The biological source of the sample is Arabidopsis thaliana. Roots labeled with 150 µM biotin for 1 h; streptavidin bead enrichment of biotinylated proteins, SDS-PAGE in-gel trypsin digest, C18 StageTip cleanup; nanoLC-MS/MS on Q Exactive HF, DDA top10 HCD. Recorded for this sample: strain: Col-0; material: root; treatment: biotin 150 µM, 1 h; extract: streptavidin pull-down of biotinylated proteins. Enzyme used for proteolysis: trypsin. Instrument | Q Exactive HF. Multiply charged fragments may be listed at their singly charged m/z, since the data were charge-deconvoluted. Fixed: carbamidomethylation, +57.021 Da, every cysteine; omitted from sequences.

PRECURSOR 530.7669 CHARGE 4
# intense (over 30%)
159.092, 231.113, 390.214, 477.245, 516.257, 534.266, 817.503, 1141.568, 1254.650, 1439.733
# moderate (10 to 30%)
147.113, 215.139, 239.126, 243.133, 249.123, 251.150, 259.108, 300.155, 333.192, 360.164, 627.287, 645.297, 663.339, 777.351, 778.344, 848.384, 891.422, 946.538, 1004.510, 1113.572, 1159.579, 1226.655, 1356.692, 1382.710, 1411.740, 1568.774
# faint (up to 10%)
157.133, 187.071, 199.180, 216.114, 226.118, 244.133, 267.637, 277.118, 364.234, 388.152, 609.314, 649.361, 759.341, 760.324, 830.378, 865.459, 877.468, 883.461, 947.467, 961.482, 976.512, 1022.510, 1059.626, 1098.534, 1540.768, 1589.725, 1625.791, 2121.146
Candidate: EFEDKFLLHLAGGEGSGWK [firm, 99%]
Modifications: none; Calculated mass: 2119.0375 Da; Precursor mass error: +0.5 ppm; Intensity explained: 72%; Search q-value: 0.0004; Order taken from the database: E1-F2, E3-L8, G12-E14
Peaks accounted for:
  147.113 y1
  159.092 imm(W)
  187.071 int. GE
  239.126 y4++
  249.123 a2
  251.150 int. LH
  259.108 b2-H2O
  267.637 y5++
  277.118 b2
  333.192 y2
  364.234 int. LLH
  388.152 b3-H2O
  390.214 y3
  477.245 y4
  516.257 y5-H2O
  534.266 y5
  645.297 y6-H2O
  759.341 y8-H2O
  760.324 y8-NH3
  777.351 y8
  778.344 b6-H2O
  830.378 y9-H2O
  848.384 y9
  891.422 b7-H2O
  961.482 y10
  1004.510 b8-H2O
  1022.510 b8
  1098.534 y11
  1141.568 b9-H2O
  1159.579 b9
  1254.650 b10-H2O
  1382.710 b12-H2O
  1439.733 b13-H2O
  1568.774 b14-H2O
  1625.791 b15-H2O